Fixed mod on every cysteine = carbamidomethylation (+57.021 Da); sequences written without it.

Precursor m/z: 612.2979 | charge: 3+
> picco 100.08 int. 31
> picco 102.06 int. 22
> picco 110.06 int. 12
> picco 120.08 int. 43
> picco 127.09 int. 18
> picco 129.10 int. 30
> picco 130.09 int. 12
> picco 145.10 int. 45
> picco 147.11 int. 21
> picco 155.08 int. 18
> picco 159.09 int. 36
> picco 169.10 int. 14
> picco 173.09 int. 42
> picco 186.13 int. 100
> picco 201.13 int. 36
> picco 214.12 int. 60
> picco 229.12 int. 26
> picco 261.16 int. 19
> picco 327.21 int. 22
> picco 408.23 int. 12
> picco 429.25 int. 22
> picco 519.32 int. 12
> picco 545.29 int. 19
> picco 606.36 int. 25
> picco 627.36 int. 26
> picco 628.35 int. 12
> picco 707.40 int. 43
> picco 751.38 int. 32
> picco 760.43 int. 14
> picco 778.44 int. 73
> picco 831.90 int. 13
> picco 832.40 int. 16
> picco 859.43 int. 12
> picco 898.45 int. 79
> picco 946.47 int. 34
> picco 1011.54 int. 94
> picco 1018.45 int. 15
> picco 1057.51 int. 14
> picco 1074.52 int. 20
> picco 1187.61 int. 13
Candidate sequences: {"ATSSDWLQSWQHFNK": "very high"}
Precursor error: +15.5 ppm
Explained intensity: 35%
From protein: 2-succinyl-5-enolpyruvyl-6-hydroxy-3-cyclohexene-1-carboxylate synthase (menD, A0A7Z8CZF7)
Precursor neutral mass: 1833.872 Da
Fragment matches: immonium F = 120.08; y1-H2O+ = 129.10; y1-NH3+ = 130.09; a2+ = 145.10; y1+ = 147.11; b2-H2O+ = 155.08; immonium W = 159.09; b2+ = 173.09; y2+ = 261.16; y3+ = 408.23; y4+ = 545.29; y13++ = 831.90; y13++ isotope = 832.40; y6+ = 859.43; y7+ = 946.47; y8-NH3+ = 1057.51; y8+ = 1074.52; y9+ = 1187.61
Another precursor seems to contribute: ANKAELIESVATSTGLTK (3+), giving y5+ = 519.32; y6+ = 606.36; b6+ = 627.36; y7+ = 707.40; y8+ = 778.44

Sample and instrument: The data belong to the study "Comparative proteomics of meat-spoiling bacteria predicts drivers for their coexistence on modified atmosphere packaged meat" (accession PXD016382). The sample: material: bacterial cells; medium: meat simulation medium; time: exponential growth phase. The digestion used trypsin. Setup: Q Exactive HF-X, HCD.